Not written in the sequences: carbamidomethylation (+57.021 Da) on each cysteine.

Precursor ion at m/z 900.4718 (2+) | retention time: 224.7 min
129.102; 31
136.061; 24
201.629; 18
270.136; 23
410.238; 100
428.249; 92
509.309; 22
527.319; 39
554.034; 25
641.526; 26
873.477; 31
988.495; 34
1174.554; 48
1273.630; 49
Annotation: 873.48 -> y9 | 988.50 -> y10 +N(+0.98) | 1174.55 -> y12 +GE | 1273.63 -> y13 +V | 428.25 -> b5 | 527.32 -> b6 +V | 129.10 -> y1-H2O | 410.24 -> b5-H2O | 509.31 -> b6-H2O
Matches:
#1 SVVAAVVGEN(+0.98)GSPIDASVK 0.90
Error: -1.2 ppm | Backbone bonds with an ion: 5 of 18 | Precursor neutral mass: 1798.929 Da | Residues the ladder does not order: S1-A5, G8-E9, G11-K19

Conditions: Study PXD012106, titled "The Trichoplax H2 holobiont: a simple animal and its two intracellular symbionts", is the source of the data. Sample from Trichoplax sp. H2. Recorded for this sample: material: whole animals. The digest was prepared with trypsin. Fragmentation: HCD; instrument: Q Exactive.